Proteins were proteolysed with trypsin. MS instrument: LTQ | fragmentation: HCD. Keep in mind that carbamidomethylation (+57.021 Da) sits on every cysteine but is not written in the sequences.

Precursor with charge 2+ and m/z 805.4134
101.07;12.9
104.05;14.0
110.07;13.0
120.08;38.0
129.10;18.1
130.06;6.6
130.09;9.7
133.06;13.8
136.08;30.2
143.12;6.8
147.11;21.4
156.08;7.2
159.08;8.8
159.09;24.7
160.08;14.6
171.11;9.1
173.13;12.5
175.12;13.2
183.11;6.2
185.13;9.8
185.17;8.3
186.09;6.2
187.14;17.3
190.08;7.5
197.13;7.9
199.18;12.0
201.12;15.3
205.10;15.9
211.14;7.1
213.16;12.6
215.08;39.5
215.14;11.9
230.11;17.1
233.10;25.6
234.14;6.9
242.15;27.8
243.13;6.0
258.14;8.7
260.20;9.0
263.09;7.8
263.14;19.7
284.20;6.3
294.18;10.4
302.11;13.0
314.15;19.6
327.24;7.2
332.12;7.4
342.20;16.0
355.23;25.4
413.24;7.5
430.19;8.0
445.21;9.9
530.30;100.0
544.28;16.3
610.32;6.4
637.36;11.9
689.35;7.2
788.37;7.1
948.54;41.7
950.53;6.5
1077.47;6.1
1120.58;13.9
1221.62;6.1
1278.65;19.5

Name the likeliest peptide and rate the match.
MTVGTGDPTLTFELK
Confidence in the match: very high, 99%

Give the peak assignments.
y1 +K: 147.11
y2 +L: 260.20
y5 +TFE: 637.36
y8 +PTL: 948.54
y10 +GD: 1120.58
y11 +T: 1221.62
y12 +G: 1278.65
b2 +MT: 233.10
y1-18: 129.10
y1-17: 130.09
b2-18: 215.08
b3-18: 314.15
a2: 205.10
internal PTLT: 413.24
internal PTLTFE: 689.35
immonium M: 104.05
immonium F: 120.08

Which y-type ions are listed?
y1, y2, y5, y8, y10, y11 and y12.

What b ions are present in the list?
b2.

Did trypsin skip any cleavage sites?
None present.

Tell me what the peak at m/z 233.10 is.
m/z: 233.10 | Ion: b2 | Description: the first 2 residues (MT), charge 1+